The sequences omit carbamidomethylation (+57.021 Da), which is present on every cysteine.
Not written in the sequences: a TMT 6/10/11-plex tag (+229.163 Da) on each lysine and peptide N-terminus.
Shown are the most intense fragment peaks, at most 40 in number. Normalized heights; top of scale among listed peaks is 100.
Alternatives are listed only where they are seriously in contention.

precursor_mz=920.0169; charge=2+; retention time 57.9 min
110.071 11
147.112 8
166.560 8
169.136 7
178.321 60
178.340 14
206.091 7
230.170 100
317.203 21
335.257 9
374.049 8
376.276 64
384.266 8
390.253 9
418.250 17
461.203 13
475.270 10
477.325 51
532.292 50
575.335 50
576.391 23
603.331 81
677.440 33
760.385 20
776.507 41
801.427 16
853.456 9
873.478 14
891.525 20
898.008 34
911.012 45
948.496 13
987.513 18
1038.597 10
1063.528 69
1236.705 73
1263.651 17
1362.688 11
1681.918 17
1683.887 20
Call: STGGAPTFN[Deamidated]VTVTK - 0.99
PTMs: deamidation on N9
Chemical formula: C76[13C]8H137N17[15N]2O26
Calculated monoisotopic mass: 1838.0191 Da
Explained intensity: 75%
Backbone bonds with an ion: 12 of 13
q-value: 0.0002
Species: Homo sapiens
Measured neutral mass: 1838.019 Da
Labelled peaks:
110.071 11 ?
147.112 8 ?
166.560 8 ?
169.136 7 ?
178.321 60 ?
178.340 14 ?
206.091 7 ?
230.170 100 cleaved tag
317.203 21 b1
335.257 9 ?
374.049 8 ?
376.276 64 y1
384.266 8 ?
390.253 9 a2
418.250 17 b2
461.203 13 internal PTFN[Deamidated]
475.270 10 b3
477.325 51 y2
532.292 50 b4
575.335 50 a5
576.391 23 y3
603.331 81 b5
677.440 33 y4
760.385 20 ?
776.507 41 y5
801.427 16 b7
853.456 9 ?
873.478 14 ?
891.525 20 y6
898.008 34 ?
911.012 45 precursor-H2O²⁺
948.496 13 b8
987.513 18 ?
1038.597 10 y7
1063.528 69 b9
1236.705 73 y9
1263.651 17 b11
1362.688 11 ?
1681.918 17 ?
1683.887 20 ?

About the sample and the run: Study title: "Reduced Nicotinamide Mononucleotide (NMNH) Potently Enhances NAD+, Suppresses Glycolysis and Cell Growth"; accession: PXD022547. Species sampled: Homo sapiens. The sample: material: cultured cells. Enzyme used for proteolysis: trypsin. How were the spectra acquired? On Orbitrap Fusion Lumos, using HCD.